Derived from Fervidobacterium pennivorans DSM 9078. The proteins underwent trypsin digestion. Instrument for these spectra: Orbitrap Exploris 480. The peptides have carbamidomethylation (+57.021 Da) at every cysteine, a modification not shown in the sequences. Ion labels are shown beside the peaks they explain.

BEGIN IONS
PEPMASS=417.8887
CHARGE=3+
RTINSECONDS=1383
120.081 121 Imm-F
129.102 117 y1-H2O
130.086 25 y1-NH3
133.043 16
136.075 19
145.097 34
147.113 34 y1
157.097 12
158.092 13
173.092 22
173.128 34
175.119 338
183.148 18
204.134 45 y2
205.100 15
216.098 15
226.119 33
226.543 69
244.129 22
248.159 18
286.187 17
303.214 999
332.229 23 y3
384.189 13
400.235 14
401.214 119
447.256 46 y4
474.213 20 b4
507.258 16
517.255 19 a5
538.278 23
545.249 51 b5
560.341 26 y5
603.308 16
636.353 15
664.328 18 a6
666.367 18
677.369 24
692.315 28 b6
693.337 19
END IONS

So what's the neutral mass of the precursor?
Result 1250.644 Da; calc: (m/z − 1.00728) × 3.

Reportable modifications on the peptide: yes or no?
None to report.

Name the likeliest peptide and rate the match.
GREMAFIDKGK - very strong, 99%

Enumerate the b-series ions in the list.
b4, b5 and b6.

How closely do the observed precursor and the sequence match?
Since the calculated m/z is 417.8887, the error works out to +0.1 ppm.